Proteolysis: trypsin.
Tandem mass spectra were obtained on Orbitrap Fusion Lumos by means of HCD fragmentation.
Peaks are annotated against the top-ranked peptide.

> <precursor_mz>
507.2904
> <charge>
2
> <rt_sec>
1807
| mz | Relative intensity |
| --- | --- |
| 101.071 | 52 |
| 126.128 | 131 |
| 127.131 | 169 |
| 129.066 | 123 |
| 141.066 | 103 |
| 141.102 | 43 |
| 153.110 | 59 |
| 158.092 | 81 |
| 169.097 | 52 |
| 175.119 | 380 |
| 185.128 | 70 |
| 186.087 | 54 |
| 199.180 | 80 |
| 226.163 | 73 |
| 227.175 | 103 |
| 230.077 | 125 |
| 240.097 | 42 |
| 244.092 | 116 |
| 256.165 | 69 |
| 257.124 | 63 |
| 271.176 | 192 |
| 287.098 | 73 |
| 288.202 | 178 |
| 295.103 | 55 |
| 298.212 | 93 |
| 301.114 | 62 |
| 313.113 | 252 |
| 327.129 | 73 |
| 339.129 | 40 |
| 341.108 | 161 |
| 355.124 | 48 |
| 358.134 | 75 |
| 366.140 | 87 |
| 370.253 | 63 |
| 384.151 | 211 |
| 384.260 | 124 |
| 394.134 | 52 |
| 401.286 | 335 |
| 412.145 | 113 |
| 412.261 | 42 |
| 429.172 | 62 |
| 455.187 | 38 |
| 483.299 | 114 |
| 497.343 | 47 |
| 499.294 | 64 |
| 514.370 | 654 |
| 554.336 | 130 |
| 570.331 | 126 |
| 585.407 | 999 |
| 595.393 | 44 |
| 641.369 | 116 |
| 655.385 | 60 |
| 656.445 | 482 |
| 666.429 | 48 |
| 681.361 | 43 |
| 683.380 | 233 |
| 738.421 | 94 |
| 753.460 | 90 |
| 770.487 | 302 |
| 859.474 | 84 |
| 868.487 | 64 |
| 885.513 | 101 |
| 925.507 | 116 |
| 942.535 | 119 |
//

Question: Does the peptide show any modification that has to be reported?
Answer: No, none to report.

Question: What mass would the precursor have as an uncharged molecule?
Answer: 1012.566 Da, from (m/z − 1.00728) × 2.

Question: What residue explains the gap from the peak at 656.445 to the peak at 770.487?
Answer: The step is 114.042; asparagine (N) has residue mass 114.043 and matches it.

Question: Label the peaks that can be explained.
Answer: 175.119 y1 +R; 288.202 y2 +L; 401.286 y3 +L; 514.370 y4 +L; 585.407 y5 +A; 656.445 y6 +A; 770.487 y7 +N; 885.513 y8 +D; 942.535 y9 +G; 129.066 b2 +AG; 244.092 b3 +D; 358.134 b4 +N; 429.172 b5 +A; 158.092 y1-NH3; 271.176 y2-NH3; 384.260 y3-NH3; 497.343 y4-NH3; 753.460 y7-NH3; 868.487 y8-NH3; 925.507 y9-NH3; 341.108 b4-NH3; 412.145 b5-NH3; 101.071 a2; 185.128 AL internal; 186.087 NA internal; 199.180 LL-CO internal; 227.175 LL internal; 230.077 DN internal; 256.165 AAL internal; 257.124 NAA internal; 287.098 GDN internal; 298.212 ALL internal; 301.114 DNA internal

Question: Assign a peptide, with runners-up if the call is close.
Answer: AGDNAALLLR
Assignment confidence: 0.99